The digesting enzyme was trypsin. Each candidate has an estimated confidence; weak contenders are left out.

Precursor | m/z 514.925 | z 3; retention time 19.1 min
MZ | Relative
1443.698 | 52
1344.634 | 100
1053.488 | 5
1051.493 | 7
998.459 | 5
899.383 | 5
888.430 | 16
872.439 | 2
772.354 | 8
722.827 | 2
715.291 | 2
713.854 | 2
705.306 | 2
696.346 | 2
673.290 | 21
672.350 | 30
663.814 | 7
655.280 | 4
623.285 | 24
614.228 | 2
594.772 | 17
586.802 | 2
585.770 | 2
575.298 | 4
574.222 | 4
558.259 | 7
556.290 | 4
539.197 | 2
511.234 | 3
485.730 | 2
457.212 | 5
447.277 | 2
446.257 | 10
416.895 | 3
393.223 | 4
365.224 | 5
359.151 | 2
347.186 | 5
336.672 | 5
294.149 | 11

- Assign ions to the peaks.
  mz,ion
347.186,y3 +AEK
446.257,y4 +V
575.298,y5 +E
672.350,y6 +P
888.430,y8 +TD
1051.493,y9 +Y
594.772,y10^2 +H
623.285,y11^2 +G
1344.634,y12 +V
1443.698,y13 +V
585.770,y10-H2O^2
663.814,y12-H2O^2
393.223,int. VVGH
457.212,int. VGHY

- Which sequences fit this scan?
  VVVGHYTDPEVAEK 99%

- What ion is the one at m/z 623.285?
  Peak at m/z 623.285, assigned y11^2: the last 11 residues (GHYTDPEVAEK), charge 2+.

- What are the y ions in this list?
  y3, y4, y5, y6, y8, y9, y10, y11, y12 and y13.

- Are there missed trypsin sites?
  No site was missed.